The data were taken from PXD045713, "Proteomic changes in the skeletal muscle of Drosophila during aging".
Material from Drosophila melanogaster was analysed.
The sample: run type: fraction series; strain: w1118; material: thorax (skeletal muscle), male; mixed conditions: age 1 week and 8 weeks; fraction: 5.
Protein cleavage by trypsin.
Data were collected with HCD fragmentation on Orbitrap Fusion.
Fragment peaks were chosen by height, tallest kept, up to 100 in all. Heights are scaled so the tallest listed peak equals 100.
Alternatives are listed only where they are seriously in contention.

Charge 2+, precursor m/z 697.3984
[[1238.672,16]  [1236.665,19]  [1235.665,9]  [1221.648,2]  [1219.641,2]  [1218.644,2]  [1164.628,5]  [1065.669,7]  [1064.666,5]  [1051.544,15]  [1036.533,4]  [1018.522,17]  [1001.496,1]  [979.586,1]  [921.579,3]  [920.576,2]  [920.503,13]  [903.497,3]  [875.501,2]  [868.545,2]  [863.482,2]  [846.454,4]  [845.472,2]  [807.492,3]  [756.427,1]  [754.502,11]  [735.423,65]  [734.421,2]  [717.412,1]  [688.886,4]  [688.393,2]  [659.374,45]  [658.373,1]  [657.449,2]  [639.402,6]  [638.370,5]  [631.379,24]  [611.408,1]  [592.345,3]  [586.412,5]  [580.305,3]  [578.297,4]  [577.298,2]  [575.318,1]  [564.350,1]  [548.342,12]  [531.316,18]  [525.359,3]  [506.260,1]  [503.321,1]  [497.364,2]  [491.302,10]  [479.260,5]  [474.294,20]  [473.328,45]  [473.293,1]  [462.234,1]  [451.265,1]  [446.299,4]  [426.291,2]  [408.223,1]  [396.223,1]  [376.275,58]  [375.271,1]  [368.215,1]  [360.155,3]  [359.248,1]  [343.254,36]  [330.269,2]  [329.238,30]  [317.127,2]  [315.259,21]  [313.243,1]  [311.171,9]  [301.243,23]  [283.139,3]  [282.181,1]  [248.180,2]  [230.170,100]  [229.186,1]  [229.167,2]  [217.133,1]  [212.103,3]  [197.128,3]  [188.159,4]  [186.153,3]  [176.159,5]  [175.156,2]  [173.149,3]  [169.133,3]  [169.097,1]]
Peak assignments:
- 376.275: y1 +K[+229.1629]
- 491.302: y2 +D
- 638.370: y3 +F
- 735.423: y4 +P
- 368.215: y4^2+
- 863.482: y5 +Q
- 920.503: y6 +G
- 1051.544: y7 +M
- 343.254: b1 +[+229.1629]-L
- 474.294: b2 +M
- 531.316: b3 +G
- 659.374: b4 +Q
- 756.427: b5 +P
- 903.497: b6 +F
- 1018.522: b7 +D
- 359.248: y1-NH3
- 473.293: y2-H2O
- 717.412: y4-H2O
- 845.472: y5-H2O
- 846.454: y5-NH3
- 1001.496: b7-NH3
- 315.259: a1
- 446.299: a2
- 503.321: a3
- 631.379: a4
- 875.501: a6
- 688.393: precursor-H2O^2+
- 688.886: precursor-NH3^2+
- 283.139: int(GQP)
- 317.127: int(MGQ)
- 360.155: int(PFD)
- 230.170: tag ion
Putative peptide: [+229.1629]-LMGQPFDK[+229.1629]
Assignment confidence: near certain
PTMs: a TMT 6/10/11-plex tag on the N-terminus and a TMT 6/10/11-plex tag on K8
Precursor mass error: -1.3 ppm
Share of listed intensity explained: 62%
Bonds covered: 7 of 7
Protein match: Troponin C, isoform 3 (TpnC73F, P47949)
Position in protein: 42-49
Another precursor seems to contribute: [+229.1629]-VPVNPALPK[+229.1629] (2+, m/z 696.95): b2 426.291, y2 473.328, b3 525.359, y3 586.412, b4 639.402, y4 657.449, y5 754.502, b6 807.492, y6 868.545, b7 920.576, y8 1064.666